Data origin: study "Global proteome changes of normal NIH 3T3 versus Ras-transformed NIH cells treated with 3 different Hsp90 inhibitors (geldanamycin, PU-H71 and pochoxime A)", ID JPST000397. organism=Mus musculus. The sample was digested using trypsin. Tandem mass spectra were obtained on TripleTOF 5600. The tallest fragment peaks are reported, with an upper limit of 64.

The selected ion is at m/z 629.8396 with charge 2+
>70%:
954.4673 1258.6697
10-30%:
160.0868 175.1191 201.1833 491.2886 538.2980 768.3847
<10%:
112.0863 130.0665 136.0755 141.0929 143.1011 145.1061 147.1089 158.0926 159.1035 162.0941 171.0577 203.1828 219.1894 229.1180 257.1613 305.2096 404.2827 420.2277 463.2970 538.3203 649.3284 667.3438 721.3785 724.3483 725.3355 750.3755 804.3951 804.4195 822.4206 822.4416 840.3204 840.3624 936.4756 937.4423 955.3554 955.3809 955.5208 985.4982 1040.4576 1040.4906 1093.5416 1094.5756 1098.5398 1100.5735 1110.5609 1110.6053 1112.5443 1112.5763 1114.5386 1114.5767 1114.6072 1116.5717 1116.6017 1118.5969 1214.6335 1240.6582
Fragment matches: Imm-R-NH3 = 112.09 | Imm-Y = 136.08 | y(1)-NH3 = 158.09 | y(1) = 175.12 | y(2)-NH3 = 257.16 | cleaved tag = 305.21 | y(3)-NH3 = 420.23 | a(1) = 463.30 | b(1) = 491.29 | y(4) = 538.30 | y(5)-H2O = 649.33 | y(5) = 667.34 | b(3) = 721.38 | y(6)-H2O = 750.38 | y(6) = 768.38 | b(4)-H2O = 804.42 | b(4) = 822.42 | b(5) = 985.50 | parent = 1258.67
Putative peptide: [iTRAQ8plex]-WTETYVR 99%
Backbone bonds with an ion: 6 of 6
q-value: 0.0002
Source protein: Eukaryotic translation initiation factor 3 subunit B (Eif3b, Q8JZQ9)
Position in protein: 324-330
Taxon: Mus musculus
Precursor neutral mass: 1257.665 Da
Order taken from the database: none